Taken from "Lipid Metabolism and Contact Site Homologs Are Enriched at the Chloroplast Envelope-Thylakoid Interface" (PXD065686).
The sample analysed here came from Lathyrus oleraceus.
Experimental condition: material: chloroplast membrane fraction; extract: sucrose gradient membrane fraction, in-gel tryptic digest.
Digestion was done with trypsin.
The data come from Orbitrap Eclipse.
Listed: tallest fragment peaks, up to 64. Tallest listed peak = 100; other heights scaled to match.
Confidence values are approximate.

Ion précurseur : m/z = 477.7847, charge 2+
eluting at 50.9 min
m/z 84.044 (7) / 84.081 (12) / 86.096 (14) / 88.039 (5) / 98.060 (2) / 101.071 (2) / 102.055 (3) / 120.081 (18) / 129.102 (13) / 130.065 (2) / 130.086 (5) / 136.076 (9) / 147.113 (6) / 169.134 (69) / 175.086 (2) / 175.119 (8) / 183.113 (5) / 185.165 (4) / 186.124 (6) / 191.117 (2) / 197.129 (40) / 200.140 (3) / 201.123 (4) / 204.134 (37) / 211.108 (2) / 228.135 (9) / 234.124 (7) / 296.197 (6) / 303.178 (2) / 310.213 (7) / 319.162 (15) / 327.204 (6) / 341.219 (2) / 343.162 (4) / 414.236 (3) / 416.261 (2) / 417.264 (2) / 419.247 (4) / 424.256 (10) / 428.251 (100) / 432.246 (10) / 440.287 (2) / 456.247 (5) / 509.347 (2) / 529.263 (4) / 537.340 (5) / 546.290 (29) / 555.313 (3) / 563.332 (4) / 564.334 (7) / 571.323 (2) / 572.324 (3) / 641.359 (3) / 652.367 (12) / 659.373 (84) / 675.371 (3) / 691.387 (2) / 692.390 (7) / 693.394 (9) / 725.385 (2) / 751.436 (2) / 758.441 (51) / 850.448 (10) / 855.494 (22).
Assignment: VPVINIDGK
Probability: 0.99
Chemical formula: C43H75N11O13
Precursor mass error: +0.3 ppm
Matched intensity: 82%
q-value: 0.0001
Residues the ladder does not order: none
Fragment ions: y1 at 147.11, y2 at 204.13, y3 at 319.16, y4 at 432.25, y5 at 546.29, y6 at 659.37, y7 at 758.44, y8 at 855.49, y8++ at 428.25, b2 at 197.13, b3 at 296.20, b7 at 751.44, y1-H2O at 129.10, y1-NH3 at 130.09, y2-H2O at 186.12, y4-H2O at 414.24, y5-NH3 at 529.26, y6-H2O at 641.36, y8-H2O++ at 419.25, a2 at 169.13, int(IN-CO) at 200.14, int(IN) at 228.14, int(PVI) at 310.21, int(VIN) at 327.20, int(INI) at 341.22, int(NID) at 343.16, int(PVIN) at 424.26, int(VINI) at 440.29, int(INID) at 456.25, int(PVINI) at 537.34, int(PVINID) at 652.37, imm K-NH3 at 84.08, imm L/I at 86.10, imm D at 88.04